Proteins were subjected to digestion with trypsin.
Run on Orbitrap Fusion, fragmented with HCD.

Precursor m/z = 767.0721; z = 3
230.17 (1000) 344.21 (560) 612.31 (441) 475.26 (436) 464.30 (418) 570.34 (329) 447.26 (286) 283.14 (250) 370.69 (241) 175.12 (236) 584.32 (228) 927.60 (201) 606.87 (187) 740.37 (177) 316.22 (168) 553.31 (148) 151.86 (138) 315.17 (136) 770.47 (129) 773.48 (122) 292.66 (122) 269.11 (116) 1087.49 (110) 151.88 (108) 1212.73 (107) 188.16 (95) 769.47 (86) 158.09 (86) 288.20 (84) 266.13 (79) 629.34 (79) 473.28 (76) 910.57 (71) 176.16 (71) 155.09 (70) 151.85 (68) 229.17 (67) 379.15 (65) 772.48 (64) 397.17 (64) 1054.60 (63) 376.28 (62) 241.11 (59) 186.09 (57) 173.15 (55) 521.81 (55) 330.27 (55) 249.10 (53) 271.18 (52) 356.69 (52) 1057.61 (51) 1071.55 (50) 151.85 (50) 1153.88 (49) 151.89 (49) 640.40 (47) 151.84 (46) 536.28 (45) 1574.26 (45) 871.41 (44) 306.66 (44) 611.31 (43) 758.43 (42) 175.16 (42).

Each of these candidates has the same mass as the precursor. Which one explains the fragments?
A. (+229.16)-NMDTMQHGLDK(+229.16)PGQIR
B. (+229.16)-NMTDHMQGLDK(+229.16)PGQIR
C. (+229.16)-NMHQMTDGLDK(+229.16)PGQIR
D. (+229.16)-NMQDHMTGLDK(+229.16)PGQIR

C. Count of matched b and y ions: 12 for A, 12 for B, 17 for C and 12 for D.

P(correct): 0.99
Fragment ions:
  230.17 cleaved tag
  344.21 b1
  612.31 b3
  475.26 b2
  464.30 y6²⁺
  570.34 y5
  447.26 a2
  283.14 internal-PGQ
  370.69 b4²⁺
  175.12 y1
  584.32 a3
  927.60 y6
  606.87 y9²⁺
  740.37 b4
  316.22 a1
  553.31 y5-NH3
  269.11 internal-MH
  1087.49 b7
  1212.73 y9
  158.09 y1-NH3
  288.20 y2
  266.13 internal-HQ
  473.28 y4
  910.57 y6-NH3
  397.17 internal-MHQ
  241.11 internal-MH-CO
  186.09 internal-GQ
  521.81 y7²⁺
  271.18 y2-NH3
  640.40 internal-K(+229.16)PGQ
  871.41 b5
  306.66 b3²⁺